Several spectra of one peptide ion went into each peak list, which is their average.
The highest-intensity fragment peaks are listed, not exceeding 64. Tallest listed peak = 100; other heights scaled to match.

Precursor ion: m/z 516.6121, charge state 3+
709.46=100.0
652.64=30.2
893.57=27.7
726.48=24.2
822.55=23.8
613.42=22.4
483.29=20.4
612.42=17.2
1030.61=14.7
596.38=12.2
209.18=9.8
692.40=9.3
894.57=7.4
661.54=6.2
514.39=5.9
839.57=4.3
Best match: LLQYHALPSYNTK 99%
Elemental formula: C72H110N18O20 | Residues whose order the peaks leave open: Q3-Y4, S9-K13
Assigned peaks: 612.42 is y5, 709.46 is y6, 822.55 is y7, 893.57 is y8, 1030.61 is y9, 661.54 is y11++, 726.48 is b6, 839.57 is b7, 652.64 is y11-H2O++, 209.18 is b2-H2O, 692.40 is b12-H2O++ or y6-NH3, 894.57 is y8 M+1

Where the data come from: The sample material stems from Zea mays. Which fragmentation method? HCD. Fragment tolerance: 0.5 m/z.